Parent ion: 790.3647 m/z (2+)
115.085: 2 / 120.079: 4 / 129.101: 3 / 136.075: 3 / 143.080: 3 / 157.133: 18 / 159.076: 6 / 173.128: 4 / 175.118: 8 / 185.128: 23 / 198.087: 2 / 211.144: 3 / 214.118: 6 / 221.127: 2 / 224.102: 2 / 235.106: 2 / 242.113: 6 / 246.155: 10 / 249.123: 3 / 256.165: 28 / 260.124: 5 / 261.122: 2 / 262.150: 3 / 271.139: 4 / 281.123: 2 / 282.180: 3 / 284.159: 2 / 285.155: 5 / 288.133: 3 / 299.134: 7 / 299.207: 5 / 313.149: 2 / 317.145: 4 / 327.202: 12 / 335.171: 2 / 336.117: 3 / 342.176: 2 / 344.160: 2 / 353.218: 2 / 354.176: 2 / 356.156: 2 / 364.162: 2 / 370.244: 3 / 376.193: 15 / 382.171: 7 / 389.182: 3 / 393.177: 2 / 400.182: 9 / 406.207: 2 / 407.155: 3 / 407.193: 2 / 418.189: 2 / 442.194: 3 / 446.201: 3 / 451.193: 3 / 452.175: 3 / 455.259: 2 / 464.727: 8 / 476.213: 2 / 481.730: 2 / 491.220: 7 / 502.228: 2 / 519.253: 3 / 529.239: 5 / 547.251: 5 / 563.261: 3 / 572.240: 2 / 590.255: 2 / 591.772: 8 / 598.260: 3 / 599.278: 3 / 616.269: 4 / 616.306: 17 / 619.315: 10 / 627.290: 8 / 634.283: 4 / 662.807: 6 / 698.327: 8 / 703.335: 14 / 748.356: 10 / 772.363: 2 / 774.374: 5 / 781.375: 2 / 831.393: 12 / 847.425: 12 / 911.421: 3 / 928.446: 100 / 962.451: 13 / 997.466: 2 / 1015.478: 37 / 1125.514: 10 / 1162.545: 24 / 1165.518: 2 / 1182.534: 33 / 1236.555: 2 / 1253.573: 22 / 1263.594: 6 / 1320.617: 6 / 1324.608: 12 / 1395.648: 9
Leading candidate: TGTGTFSPGASPGSEAR
Estimated confidence: 0.90
Theoretical neutral mass: 1578.7274 Da
Matched intensity: 46%
Cleavages seen: 13 of 16
Protein match: Serine/threonine-protein kinase N1 (PKN1, Q16512)
Residues: 527-543
Precursor neutral mass: 1578.715 Da
Annotation: 175.118: y1 +R, 246.155: y2 +A, 519.253: y5 +GSE, 616.306: y6 +P, 703.335: y7 +S, 774.374: y8 +A, 831.393: y9 +G, 928.446: y10 +P, 464.727: y10++, 1015.478: y11 +S, 1162.545: y12 +F, 1263.594: y13 +T, 1320.617: y14 +G, 159.076: b2 +TG, 260.124: b3 +T, 317.145: b4 +G, 418.189: b5 +T, 502.228: y5-NH3, 599.278: y6-NH3, 407.193: y9-H2O++, 911.421: y10-NH3, 997.466: y11-H2O, 242.113: b3-H2O, 299.134: b4-H2O, 400.182: b5-H2O, 547.251: b6-H2O, 634.283: b7-H2O, 221.127: internal TF-CO, 235.106: internal FS, 249.123: internal TF, 313.149: internal SPGA, 389.182: internal FSPG, 393.177: internal GTFS, 442.194: internal PGSEA, 120.079: immonium F

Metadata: The sample was prepared from Homo sapiens. Recorded for this sample: clinical group: histologically normal; time: adult; material: B cells; extract: basic reversed-phase peptide fractionation; method: basic reversed-phase fractionation, LTQ Orbitrap Elite; fraction: 21. Fragmentation by HCD.